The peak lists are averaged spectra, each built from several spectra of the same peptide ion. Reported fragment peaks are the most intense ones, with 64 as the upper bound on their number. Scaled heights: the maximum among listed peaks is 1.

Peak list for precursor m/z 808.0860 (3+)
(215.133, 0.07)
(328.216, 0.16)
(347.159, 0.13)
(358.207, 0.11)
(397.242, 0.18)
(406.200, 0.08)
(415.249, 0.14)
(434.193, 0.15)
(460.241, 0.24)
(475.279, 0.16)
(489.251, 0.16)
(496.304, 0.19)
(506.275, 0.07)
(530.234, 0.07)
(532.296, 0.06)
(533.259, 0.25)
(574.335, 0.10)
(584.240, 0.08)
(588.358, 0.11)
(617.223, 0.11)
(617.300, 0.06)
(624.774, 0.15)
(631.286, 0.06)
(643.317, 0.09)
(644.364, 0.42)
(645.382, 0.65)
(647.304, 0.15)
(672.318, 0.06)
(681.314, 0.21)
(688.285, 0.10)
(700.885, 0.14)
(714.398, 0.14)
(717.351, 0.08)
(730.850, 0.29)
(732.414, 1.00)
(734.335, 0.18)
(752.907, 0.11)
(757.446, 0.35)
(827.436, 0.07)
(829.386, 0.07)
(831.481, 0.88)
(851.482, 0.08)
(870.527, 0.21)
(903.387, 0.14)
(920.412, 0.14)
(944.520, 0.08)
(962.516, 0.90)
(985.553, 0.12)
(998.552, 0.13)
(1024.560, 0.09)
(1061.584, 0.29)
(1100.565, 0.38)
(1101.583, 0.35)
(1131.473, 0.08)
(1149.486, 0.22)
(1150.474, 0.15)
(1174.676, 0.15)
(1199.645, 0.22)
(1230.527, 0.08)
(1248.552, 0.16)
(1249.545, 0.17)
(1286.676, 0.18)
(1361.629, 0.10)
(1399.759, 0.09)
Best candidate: TANFVNSWGDGVLVMVSGLVQTK (0.99)
Elemental formula: C108H172N28O33S
Calculated mass: 2421.2362 Da
Backbone bonds with an ion: 14 of 22
Annotation: 475.279 (y_4), 588.358 (y_5 +L), 645.382 (y_6 +G), 732.414 (y_7 +S), 831.481 (y_8 +V), 962.516 (y_9 +M), 1061.584 (y_10 +V), 1174.676 (y_11 +L), 434.193 (b_4), 533.259 (b_5 +V), 647.304 (b_6 +N), 734.335 (b_7 +S), 920.412 (b_8 +W), 1149.486 (b_11 +GDG), 1248.552 (b_12 +V), 1361.629 (b_13 +L), 358.207 (y_3-H2O), 714.398 (y_7-H2O), 944.520 (y_9-H2O), 903.387 (b_8-NH3), 1131.473 (b_11-H2O), 1230.527 (b_12-H2O), 406.200 (a_4), 1150.474 (b_11+i), 1249.545 (b_12+i)

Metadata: Organism(s): Zea mays. Method used for fragmentation: CID.